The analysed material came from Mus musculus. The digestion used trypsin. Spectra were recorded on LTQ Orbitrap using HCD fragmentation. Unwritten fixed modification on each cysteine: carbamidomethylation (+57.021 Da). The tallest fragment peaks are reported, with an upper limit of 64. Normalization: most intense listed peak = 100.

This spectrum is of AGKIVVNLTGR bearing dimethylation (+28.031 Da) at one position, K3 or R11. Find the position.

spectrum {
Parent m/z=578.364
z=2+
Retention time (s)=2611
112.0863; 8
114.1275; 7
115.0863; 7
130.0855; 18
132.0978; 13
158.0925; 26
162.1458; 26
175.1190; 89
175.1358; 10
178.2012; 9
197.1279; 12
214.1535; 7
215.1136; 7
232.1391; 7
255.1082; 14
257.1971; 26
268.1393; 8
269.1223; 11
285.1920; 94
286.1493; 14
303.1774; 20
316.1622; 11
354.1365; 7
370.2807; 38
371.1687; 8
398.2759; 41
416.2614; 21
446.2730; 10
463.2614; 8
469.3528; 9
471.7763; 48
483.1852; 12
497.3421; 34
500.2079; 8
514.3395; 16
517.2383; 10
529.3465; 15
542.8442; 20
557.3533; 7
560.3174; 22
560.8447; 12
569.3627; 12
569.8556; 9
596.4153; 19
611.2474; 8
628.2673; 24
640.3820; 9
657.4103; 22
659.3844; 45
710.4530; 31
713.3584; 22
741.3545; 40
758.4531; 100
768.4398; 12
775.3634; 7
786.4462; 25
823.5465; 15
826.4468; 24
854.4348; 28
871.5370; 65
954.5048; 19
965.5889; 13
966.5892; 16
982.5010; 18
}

It is on K3, making the peptide AGK[+28.0313]IVVNLTGR. y1 at 175.1190, b3 at 285.1920 and y7 at 758.4531 will fit K3 but will not fit R11.

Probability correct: 90%
Assignments:
112.0863: immonium R-NH3
158.0925: y1-NH3
175.1190: y1
214.1535: GK[+28.0313] internal
215.1136: y2-NH3
232.1391: y2
257.1971: a3
285.1920: b3
316.1622: y3-NH3
370.2807: a4
398.2759: b4
446.2730: y4
469.3528: a5
497.3421: b5
514.3395: y9++
542.8442: y10++
560.3174: y5
569.3627: precursor-H2O++
569.8556: precursor-NH3++
596.4153: b6
659.3844: y6
710.4530: b7
758.4531: y7
823.5465: b8
871.5370: y8